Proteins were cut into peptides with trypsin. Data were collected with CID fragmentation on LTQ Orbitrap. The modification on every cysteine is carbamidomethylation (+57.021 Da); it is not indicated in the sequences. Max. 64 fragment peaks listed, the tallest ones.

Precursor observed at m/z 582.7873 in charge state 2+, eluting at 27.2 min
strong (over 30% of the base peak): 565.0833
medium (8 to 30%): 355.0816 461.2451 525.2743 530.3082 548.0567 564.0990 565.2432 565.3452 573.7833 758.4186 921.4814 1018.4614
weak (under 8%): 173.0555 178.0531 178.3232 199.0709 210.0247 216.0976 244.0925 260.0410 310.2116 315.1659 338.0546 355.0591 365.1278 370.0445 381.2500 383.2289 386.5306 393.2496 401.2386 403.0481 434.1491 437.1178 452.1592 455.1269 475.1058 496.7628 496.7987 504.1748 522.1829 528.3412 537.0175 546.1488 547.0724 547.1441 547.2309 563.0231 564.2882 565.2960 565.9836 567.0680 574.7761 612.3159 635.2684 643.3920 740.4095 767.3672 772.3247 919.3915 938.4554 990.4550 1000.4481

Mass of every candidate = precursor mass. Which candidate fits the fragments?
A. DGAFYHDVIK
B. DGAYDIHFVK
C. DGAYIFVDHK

B.

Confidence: 99%
Peak identities:
  173.0555 b2
  216.0976 a3
  244.0925 b3
  393.2496 y3
  461.2451 y7 2+
  496.7628 y8 2+
  504.1748 b5-H2O
  522.1829 b5
  525.2743 y9 2+
  530.3082 y4
  573.7833 prec-H2O 2+
  635.2684 b6
  643.3920 y5
  740.4095 y6-H2O
  758.4186 y6
  772.3247 b7
  919.3915 b8
  921.4814 y7
  1000.4481 b9-H2O
  1018.4614 b9